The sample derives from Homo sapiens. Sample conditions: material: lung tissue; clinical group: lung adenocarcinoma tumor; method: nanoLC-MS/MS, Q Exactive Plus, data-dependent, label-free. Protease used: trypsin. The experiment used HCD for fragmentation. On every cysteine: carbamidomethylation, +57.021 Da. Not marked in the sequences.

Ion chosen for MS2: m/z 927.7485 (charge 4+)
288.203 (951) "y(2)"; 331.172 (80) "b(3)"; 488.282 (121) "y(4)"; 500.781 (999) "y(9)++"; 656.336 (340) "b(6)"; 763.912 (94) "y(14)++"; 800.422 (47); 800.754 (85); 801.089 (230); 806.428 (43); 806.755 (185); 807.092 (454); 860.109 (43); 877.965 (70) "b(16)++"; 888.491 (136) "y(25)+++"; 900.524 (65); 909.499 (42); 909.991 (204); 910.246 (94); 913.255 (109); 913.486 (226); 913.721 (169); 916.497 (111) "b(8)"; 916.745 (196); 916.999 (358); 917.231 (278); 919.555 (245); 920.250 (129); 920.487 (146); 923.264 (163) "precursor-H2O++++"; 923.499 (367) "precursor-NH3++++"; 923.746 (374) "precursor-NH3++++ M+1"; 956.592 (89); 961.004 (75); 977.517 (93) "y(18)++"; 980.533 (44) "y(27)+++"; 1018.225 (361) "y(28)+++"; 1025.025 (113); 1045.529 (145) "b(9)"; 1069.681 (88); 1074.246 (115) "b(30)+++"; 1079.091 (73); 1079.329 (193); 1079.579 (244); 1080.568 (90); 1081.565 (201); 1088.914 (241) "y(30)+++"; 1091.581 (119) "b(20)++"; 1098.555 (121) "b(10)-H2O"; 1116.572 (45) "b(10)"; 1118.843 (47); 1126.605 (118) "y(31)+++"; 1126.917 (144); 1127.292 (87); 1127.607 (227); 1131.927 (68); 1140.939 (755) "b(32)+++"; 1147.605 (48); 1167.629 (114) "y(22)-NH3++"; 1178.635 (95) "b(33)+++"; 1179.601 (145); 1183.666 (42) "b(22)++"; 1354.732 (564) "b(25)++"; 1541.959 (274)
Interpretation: SSRLPDIFEAQIAGLRGQLEALQVDGGRLEAELR
Assignment confidence: 90%
Close rivals: -
Formula: C160H267N49O52 | Calculated monoisotopic mass: 3706.9755 Da | Precursor mass error: -2.8 ppm | Bond coverage: 14 of 33 | Protein: Keratin, type II cytoskeletal 7 (KRT7, P08729) | Measured neutral mass: 3706.965 Da